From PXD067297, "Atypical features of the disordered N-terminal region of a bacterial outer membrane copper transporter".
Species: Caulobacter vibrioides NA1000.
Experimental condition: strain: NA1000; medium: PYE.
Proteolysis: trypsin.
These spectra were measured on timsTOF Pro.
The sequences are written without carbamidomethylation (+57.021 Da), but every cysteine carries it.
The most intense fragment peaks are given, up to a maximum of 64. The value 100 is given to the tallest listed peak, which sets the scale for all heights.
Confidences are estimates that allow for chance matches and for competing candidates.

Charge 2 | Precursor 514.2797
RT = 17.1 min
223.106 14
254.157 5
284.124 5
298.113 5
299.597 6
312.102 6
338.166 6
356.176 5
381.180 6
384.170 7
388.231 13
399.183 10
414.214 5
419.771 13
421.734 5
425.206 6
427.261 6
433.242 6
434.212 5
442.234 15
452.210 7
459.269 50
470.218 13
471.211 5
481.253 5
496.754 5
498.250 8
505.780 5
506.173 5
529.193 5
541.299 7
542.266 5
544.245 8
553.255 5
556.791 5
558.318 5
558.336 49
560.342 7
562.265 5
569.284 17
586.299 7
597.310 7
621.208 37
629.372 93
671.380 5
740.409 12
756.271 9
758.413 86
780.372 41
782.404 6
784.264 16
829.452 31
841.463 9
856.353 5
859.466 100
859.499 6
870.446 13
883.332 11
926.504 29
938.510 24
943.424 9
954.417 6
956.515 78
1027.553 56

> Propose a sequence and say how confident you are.
APTEAVANVR
P(correct): 99%

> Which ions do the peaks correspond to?
388.23  y(3)
459.27  y(4)
558.34  y(5)
629.37  y(6)
758.41  y(7)
859.47  y(8)
956.52  y(9)
399.18  b(4)
470.22  b(5)
569.28  b(6)
442.23  y(4)-NH3
541.30  y(5)-NH3
740.41  y(7)-H2O
841.46  y(8)-H2O
938.51  y(9)-H2O
381.18  b(4)-H2O
452.21  b(5)-H2O
1027.55  parent